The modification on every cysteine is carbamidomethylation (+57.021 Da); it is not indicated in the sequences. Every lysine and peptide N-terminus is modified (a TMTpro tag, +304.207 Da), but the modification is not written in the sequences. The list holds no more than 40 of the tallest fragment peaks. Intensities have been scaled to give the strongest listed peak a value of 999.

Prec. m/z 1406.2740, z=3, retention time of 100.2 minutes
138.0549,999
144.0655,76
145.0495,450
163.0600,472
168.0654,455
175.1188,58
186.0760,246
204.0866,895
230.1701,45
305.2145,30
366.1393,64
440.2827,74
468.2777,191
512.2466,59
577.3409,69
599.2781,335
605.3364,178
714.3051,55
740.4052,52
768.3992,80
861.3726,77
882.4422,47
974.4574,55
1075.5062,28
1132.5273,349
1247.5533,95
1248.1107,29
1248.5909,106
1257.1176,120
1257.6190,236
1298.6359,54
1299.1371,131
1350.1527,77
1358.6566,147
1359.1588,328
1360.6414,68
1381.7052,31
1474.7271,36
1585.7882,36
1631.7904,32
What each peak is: 175.1188 [y1], 512.2466 [y4], 599.2781 [y5], 714.3051 [y6], 861.3726 [y7], 974.4574 [y8], 1075.5062 [y9], 1132.5273 [y10], 1247.5533 [y11], 1360.6414 [y12], 1631.7904 [y15], 468.2777 [b1], 605.3364 [b2], 768.3992 [b3], 882.4422 [b4], 1381.7052 [b9], 440.2827 [a1], 577.3409 [a2], 740.4052 [a3], 138.0549 [HexNAc fragment], 144.0655 [HexNAc fragment], 168.0654 [HexNAc-2H2O], 186.0760 [HexNAc-H2O], 204.0866 [HexNAc], 366.1393 [HexHexNAc], 1257.1176 [Y0²⁺], 1358.6566 [Y1²⁺], 305.2145 [intact tag], 1257.6190 [Y0²⁺ isotope], 1359.1588 [Y1²⁺ isotope]
Proposed sequence: YHYN(HexNAc2Hex8)GTLLDGTLFDSSYSR via the M+1 peak - strong, 90%
Modifications: an N-glycan of composition HexNAc2Hex8 on N4 | Calculated monoisotopic mass: 4214.8008 Da | Explained intensity: 79% | From protein: Peptidyl-prolyl cis-trans isomerase FKBP9 (FKBP9, O95302) | Taxon: Homo sapiens | Observed mass: 4215.800 Da (M+1 peak)

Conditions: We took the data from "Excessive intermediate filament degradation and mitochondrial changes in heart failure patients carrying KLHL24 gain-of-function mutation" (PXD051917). Species sampled: Homo sapiens. The protease here was trypsin. The mass spectrometer used was Orbitrap Exploris 480, with HCD as the fragmentation method.